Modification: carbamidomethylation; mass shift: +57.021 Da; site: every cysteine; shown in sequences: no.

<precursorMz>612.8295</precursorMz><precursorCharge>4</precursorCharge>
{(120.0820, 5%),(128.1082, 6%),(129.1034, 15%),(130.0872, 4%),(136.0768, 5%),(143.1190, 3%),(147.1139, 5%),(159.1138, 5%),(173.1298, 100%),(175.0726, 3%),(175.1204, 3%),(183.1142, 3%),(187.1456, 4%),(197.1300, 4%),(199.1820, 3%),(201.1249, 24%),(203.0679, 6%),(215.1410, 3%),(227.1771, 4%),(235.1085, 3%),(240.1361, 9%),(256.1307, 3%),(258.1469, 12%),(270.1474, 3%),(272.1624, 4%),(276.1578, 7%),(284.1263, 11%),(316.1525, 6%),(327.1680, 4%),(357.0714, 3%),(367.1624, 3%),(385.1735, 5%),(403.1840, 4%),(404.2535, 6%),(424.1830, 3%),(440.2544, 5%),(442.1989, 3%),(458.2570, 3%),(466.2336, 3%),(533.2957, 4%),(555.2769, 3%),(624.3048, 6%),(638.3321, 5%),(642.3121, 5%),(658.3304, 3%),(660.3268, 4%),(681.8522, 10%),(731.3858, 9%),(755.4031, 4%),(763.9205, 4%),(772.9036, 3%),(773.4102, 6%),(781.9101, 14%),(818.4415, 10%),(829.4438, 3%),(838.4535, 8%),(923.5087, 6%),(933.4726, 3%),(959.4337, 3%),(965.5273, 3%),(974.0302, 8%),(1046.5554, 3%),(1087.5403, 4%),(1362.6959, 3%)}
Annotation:
y1 +K: 147.11
y2 +E: 276.16
y3 +K: 404.25
y4 +E: 533.30
y6 +RE: 818.44
y7 +D: 933.47
y8 +L: 1046.56
y10^2+ +TQ: 638.33
y11 +S: 1362.70
y11^2+: 681.85
y12^2+ +V: 731.39
y13^2+ +T: 781.91
y14^2+ +L: 838.45
y16^2+ +GI: 923.51
y17^2+ +T: 974.03
b2 +SL: 201.12
b3 +D: 316.15
b4 +S: 403.18
b7 +VTG: 660.33
b8 +I: 773.41
y1-18: 129.10
y1-17: 130.09
y2-18: 258.15
y13-18^2+: 772.90
y14-18^2+: 829.44
b2-18: 183.11
b4-18: 385.17
b7-18: 642.31
b8-18: 755.40
a2: 173.13
internal-DS-28: 175.07
internal-LT-28: 187.15
internal-LT-18: 197.13
internal-IL-28: 199.18
internal-DS: 203.07
internal-LT: 215.14
internal-IL: 227.18
internal-TGI: 272.16
Top candidate: SLDSVTGILTVSTQLDREEKEK
Probability correct: 0.99
Mods: none
Molecular formula: C103H178N28O40
Monoisotopic mass: 2447.2755 Da
Error: +5.5 ppm
Matched intensity: 75%
Protein: Protocadherin-20 (PCDH20, Q8N6Y1)
Location: 583-604
Order taken from the database: S1-L2, T13-Q14, R17-E18

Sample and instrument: Origin (species): Homo sapiens. Peptide fragmentation: HCD.